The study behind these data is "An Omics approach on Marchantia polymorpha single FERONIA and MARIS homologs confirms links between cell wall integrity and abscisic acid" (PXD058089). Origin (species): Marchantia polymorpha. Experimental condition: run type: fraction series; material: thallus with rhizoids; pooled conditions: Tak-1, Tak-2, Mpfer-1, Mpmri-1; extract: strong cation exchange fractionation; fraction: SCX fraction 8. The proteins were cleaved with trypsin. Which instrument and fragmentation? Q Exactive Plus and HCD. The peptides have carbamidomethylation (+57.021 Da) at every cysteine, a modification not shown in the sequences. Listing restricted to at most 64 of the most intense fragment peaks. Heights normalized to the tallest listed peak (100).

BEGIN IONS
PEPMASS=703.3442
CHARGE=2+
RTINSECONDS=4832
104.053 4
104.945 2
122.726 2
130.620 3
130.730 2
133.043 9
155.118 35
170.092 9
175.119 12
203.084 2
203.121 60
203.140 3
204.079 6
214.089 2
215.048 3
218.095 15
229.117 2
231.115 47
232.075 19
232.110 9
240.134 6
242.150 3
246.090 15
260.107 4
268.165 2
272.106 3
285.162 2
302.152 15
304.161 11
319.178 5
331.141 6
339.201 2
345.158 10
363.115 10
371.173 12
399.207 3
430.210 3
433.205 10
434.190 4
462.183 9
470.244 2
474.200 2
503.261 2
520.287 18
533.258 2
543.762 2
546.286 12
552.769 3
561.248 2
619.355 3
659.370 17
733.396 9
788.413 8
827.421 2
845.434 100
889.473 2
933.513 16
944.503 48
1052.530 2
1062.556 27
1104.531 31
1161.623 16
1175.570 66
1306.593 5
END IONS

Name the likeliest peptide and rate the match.
* VMACVGELLEER | very strong

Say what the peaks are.
y1 at 175.12, y2 at 304.16, y3 at 433.21, y4 at 546.29, y5 at 659.37, y6 at 788.41, y7 at 845.43, y8 at 944.50, y9 at 1104.53, y9++ at 552.77, y10 at 1175.57, b2 at 231.12, b3 at 302.15, b4 at 462.18, b5 at 561.25, y7-H2O at 827.42, y9-H2O++ at 543.76, a2 at 203.12, a4 at 434.19, a5 at 533.26, int. MA at 203.08, int. AC-CO at 204.08, int. AC at 232.08, int. CV-CO at 232.11, int. CV at 260.11, int. ACV at 331.14, int. MAC at 363.12, Imm-M at 104.05, Imm-C(cam) at 133.04
Probably co-isolated: NMVESLNVPTFR, charge 2, m/z 703.86; its peaks: b2 at 246.09, b3 at 345.16, b4 at 474.20, y4 at 520.29, y5 at 619.36, y6 at 733.40, y8 at 933.51, y9 at 1062.56, y10 at 1161.62